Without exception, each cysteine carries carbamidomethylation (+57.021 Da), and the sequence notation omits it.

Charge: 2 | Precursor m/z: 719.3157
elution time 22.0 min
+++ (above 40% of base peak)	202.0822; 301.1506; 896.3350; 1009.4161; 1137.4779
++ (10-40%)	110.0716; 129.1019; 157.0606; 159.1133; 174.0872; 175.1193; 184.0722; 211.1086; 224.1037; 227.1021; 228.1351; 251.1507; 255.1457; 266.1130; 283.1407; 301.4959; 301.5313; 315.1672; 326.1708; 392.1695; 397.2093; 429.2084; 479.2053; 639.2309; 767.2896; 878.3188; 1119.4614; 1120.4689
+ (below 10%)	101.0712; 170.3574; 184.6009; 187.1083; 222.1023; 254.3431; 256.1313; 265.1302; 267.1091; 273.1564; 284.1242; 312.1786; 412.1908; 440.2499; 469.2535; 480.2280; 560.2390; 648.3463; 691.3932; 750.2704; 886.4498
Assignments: 101.0712 immonium Q; 159.1133 int. SV-CO; 174.0872 a2; 175.1193 y1; 184.0722 b2-H2O; 187.1083 int. SV; 202.0822 b2; 228.1351 int. VQ; 273.1564 a3; 283.1407 b3-H2O; 284.1242 b3-NH3; 301.1506 b3; 315.1672 int. SVQ; 392.1695 y3; 429.2084 b4; 479.2053 y4; 560.2390 y9-H2O²⁺; 639.2309 y5; 750.2704 y6-NH3; 767.2896 y6; 878.3188 y7-H2O; 896.3350 y7; 1009.4161 y8; 1119.4614 y9-H2O; 1137.4779 y9
Putative peptide: NSVQIEQCSGCR [99%]
Elemental formula: C54H92N20O22S2; Precursor mass error: +2.2 ppm; Cleavages seen: 9 of 11; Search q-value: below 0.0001; Precursor neutral mass: 1436.617 Da; Residues the ladder does not order: N1-S2, G10-C11

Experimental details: The sample was taken from Streptomyces peucetius subsp. caesius. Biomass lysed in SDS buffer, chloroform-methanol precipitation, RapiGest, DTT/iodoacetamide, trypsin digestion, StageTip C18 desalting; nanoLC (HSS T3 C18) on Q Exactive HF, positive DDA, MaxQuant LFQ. The peptides result from digestion with trypsin. The instrument was Q Exactive HF, and the fragmentation method was HCD.